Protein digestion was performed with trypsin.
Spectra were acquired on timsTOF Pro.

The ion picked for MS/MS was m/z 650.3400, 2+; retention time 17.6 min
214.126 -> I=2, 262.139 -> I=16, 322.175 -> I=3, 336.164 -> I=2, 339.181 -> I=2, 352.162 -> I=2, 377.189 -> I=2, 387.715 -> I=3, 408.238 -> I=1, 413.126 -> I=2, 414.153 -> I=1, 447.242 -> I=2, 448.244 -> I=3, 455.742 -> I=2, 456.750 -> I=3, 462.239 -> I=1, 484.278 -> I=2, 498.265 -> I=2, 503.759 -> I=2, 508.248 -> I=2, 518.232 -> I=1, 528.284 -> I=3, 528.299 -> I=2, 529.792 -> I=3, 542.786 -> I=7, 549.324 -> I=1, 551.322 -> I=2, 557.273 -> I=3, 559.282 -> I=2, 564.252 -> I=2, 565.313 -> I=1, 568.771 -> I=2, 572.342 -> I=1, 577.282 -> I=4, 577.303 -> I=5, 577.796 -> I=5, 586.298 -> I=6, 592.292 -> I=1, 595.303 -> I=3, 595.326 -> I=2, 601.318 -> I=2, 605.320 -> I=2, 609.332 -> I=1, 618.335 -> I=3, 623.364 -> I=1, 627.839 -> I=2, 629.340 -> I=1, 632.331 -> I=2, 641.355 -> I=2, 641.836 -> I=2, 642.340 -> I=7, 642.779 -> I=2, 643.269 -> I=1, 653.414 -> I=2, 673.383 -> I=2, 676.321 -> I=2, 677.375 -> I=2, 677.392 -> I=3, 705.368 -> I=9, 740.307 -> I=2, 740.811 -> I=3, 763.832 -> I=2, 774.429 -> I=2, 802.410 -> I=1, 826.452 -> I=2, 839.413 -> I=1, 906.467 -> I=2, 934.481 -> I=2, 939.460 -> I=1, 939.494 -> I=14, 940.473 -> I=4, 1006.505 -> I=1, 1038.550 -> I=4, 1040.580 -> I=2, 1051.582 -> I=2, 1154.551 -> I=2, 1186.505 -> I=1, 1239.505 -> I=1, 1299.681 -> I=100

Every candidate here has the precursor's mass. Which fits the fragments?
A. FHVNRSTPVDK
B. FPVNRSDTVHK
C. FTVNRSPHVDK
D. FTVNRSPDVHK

Answer: C

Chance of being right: 99%
Annotation: 262.139 [y2] | 352.162 [HVD internal] | 462.239 [b4] | 498.265 [y4] | 568.771 [b10-NH3 2+] | 577.282 [b10 2+] | 577.303 [y5-H2O] | 595.326 [y5] | 601.318 [b5-NH3] | 618.335 [b5] | 641.836 [precursor-NH3 2+] | 677.375 [a6] | 705.368 [b6] | 774.429 [a7] | 802.410 [b7] | 934.481 [y8-H2O] | 939.494 [b8] | 1038.550 [b9] | 1051.582 [y9] | 1299.681 [precursor]